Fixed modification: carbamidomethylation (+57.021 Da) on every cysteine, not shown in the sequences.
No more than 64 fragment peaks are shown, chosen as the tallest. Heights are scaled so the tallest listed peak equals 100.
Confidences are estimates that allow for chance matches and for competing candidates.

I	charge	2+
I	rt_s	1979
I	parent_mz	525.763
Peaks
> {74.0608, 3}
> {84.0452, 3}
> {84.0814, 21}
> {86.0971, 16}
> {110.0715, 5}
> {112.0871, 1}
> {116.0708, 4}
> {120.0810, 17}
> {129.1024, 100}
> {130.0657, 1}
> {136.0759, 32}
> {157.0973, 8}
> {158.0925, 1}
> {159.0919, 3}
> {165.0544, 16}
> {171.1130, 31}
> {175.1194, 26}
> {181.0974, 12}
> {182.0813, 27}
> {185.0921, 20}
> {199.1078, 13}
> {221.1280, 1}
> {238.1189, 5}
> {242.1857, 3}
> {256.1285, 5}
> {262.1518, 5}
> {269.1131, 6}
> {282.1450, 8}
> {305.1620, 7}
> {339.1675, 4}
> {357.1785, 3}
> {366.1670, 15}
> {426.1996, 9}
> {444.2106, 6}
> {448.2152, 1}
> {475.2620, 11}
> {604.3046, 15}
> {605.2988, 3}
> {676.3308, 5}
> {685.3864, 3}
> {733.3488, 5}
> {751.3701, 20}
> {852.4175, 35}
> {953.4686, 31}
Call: PTTFENVSR (99%)
Elemental formula: C45H71N13O16; Cleavages seen: 7 of 8; Neutral mass: 1049.511 Da
Fragment annotation: y(1) 175.12 | y(2) 262.15 | y(4) 475.26 | y(5) 604.30 | y(6) 751.37 | y(7) 852.42 | y(8) 953.47 | b(2) 199.11 | y(1)-NH3 158.09 | b(2)-H2O 181.10 | b(3)-H2O 282.15 | a(2) 171.11 | Imm-T 74.06 | Imm-E-H2O 84.05 | Imm-R-NH3 112.09 | Imm-F 120.08

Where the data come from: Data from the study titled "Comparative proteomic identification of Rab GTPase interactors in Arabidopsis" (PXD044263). Taxon: Arabidopsis thaliana. Sample details: strain: Col-0; material: roots; treatment: naphthyl acetic acid; dose: 5 µM; time: 3 days after treatment (17 days growth); medium: 0.3x Murashige and Skoog, 1% sucrose, liquid; extract: anti-GFP co-immunoprecipitation of crosslinked microsomes. The proteins had been digested by trypsin. The instrument in this experiment was Q Exactive.